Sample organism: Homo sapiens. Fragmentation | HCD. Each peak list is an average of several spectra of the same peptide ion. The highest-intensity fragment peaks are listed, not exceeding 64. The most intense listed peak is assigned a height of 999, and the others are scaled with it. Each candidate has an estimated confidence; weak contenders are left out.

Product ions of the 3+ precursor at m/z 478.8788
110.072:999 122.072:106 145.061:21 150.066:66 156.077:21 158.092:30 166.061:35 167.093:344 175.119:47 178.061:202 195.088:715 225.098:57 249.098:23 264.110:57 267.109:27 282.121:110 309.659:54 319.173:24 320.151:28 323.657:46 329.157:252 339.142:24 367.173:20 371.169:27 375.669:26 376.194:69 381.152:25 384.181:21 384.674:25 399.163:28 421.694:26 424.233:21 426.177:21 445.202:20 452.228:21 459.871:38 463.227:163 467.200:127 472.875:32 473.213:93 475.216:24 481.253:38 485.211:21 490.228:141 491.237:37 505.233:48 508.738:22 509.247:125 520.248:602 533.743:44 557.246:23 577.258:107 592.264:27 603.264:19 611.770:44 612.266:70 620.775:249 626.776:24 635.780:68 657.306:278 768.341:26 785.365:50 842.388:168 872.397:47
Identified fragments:
y_1 +R: 175.119
y_3 +SG: 319.173
y_4 +G: 376.194
y_5 +S: 463.227
y_6 +G: 520.248
y_7 +H: 657.306
y_7²⁺: 329.157
y_8 +Q: 785.365
y_9 +G: 842.388
y_9²⁺: 421.694
y_10²⁺ +H: 490.228
y_11²⁺ +S: 533.743
y_12²⁺ +S: 577.258
y_13²⁺ +S: 620.775
y_14³⁺ +H: 459.871
b_2 +GH: 195.088
b_3 +S: 282.121
y_1-NH3: 158.092
y_7-H2O²⁺: 320.151
y_8-NH3: 768.341
y_8-H2O²⁺: 384.181
y_8-NH3²⁺: 384.674
y_13-H2O²⁺: 611.770
y_13-NH3²⁺: 612.266
b_3-H2O: 264.110
b_8-NH3²⁺: 381.152
a_2: 167.093
prec-H2O³⁺: 472.875
int. GS: 145.061
int. HS: 225.098
int. HGSG: 339.142
int. HSSS: 399.163
H immonium: 110.072
Ranked matches:
* GHSSSHGQHGSGSGR (0.99)
PTMs: none
Matched intensity: 77%
Bond coverage: 13 of 14
Protein: Hornerin (HRNR, Q86YZ3)
Organism: Homo sapiens